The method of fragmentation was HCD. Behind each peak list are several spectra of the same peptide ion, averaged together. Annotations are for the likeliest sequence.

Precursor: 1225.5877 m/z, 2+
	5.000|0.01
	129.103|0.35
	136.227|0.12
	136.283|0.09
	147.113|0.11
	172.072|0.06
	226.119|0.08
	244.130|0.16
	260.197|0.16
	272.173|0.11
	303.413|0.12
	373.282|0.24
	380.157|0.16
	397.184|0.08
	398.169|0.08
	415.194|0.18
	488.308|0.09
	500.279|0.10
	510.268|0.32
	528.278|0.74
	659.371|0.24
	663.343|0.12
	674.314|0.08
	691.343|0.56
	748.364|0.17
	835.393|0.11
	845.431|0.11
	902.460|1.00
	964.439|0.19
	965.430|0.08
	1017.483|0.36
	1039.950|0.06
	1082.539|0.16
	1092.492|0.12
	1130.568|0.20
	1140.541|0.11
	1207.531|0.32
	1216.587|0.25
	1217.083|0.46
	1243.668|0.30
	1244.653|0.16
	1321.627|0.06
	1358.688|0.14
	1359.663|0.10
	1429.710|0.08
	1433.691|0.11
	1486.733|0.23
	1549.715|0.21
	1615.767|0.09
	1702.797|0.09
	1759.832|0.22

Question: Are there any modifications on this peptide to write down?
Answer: None to report.

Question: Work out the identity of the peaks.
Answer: y(1) = 147.113 | y(2) = 260.197 | y(3) = 373.282 | y(4) = 488.308 | y(6) = 659.371 | y(8) = 845.431 | y(9) = 902.460 | y(10) = 1017.483 | y(11) = 1130.568 | y(12) = 1243.668 | y(13) = 1358.688 | y(14) = 1429.710 | y(15) = 1486.733 | y(16) = 1615.767 | y(17) = 1702.797 | y(18) = 1759.832 | y(21)++ = 1082.539 | b(2) = 172.072 | b(4) = 415.194 | b(5) = 528.278 | b(6) = 691.343 | b(7) = 748.364 | b(8) = 835.393 | b(9) = 964.439 | b(11) = 1092.492 | b(12) = 1207.531 | b(14) = 1433.691 | y(1)-H2O = 129.103 | b(4)-H2O = 397.184 | b(4)-NH3 = 398.169 | b(5)-H2O = 510.268 | b(6)-NH3 = 674.314 | a(5) = 500.279 | a(6) = 663.343 | p-H2O++ = 1216.587 | p-NH3++ = 1217.083 | int DK = 244.130 | b(9) iso1 = 965.430 | y(12) iso1 = 1244.653

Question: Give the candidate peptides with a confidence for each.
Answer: GNDKLYGSEGADLLDGGEGNDLLK [0.99]

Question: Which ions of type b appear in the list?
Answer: b2, b4, b5, b6, b7, b8, b9, b11, b12 and b14.

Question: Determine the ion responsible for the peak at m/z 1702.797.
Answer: The ion y(17) accounts for m/z 1702.797: the last 17 residues (SEGADLLDGGEGNDLLK), charge 1+.